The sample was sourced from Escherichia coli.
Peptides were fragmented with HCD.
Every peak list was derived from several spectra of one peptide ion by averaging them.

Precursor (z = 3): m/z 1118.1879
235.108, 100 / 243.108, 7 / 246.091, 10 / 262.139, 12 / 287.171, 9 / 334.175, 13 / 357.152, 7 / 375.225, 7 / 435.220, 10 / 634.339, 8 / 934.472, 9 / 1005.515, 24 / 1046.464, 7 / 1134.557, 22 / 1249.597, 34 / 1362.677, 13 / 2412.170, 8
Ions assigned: 262.14: y2 +DK | 375.23: y3 +I | 634.34: y6 +STA | 934.47: y9 +GKD | 1005.52: y10 +A | 1134.56: y11 +E | 1249.60: y12 +N(+0.98) | 1362.68: y13 +L | 235.11: b2 +AY | 334.18: b3 +V | 435.22: b4 +T | 243.11: internal NQ | 357.15: internal NQN
ID: AYVTGGVNQNIFN(+0.98)GYFEDLN(+0.98)EAGKDSTAIDK (65%); or AYVTGGVN(+0.98)QNIFNGYFEDLN(+0.98)EAGKDSTAIDK (10%); or AYVTGGVNQN(+0.98)IFNGYFEDLN(+0.98)EAGKDSTAIDK (10%)
Same sequence; the site is what is uncertain.
Protein: N-acetylneuraminate epimerase (nanM, P39371)
Protein positions: 140-170
Taxon: Escherichia coli